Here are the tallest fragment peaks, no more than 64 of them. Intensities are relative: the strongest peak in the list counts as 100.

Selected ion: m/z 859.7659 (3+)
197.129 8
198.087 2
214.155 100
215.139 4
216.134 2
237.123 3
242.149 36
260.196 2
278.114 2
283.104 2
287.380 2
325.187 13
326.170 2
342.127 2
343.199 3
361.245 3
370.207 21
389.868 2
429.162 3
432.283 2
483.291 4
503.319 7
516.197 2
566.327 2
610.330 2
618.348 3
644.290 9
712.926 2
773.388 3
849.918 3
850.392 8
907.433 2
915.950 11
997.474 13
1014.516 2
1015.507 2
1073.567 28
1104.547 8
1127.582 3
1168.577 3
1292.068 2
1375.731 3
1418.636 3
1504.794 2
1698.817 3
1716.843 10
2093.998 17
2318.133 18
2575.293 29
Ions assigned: 197.13 = LT-H2O internal, 214.16 = a2, 215.14 = LT internal, 216.13 = SK internal, 242.15 = b2, 260.20 = y2, 278.11 = YN internal, 325.19 = QLT-H2O internal, 342.13 = PDE internal, 343.20 = QLT internal, 361.25 = y3, 370.21 = b3, 429.16 = PDES internal, 432.28 = y4, 483.29 = b4, 503.32 = y5, 516.20 = PDESS internal, 566.33 = b5-H2O, 618.35 = y6, 644.29 = PDESSK internal, 849.92 = b15-NH3(2+), 907.43 = y17-NH3(2+), 915.95 = y17(2+), 997.47 = y18(2+), 1073.57 = y10, 1104.55 = y20(2+), 1168.58 = y21(2+), 1375.73 = y13, 1504.79 = y14, 1698.82 = b15-NH3, 1716.84 = y16, 2318.13 = b21
Assignment: [+57.0215]-AIQLTYNPDESSKPNMIDAATLK (moderate)
Observed mass: 2576.276 Da

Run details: Species: Homo sapiens. The sample: material: cerebrospinal fluid. The enzyme used for digestion was trypsin. Tandem mass spectra were obtained on Q Exactive. The peak lists were processed by MaxQuant, which moves fragments of known charge to their 1+ m/z.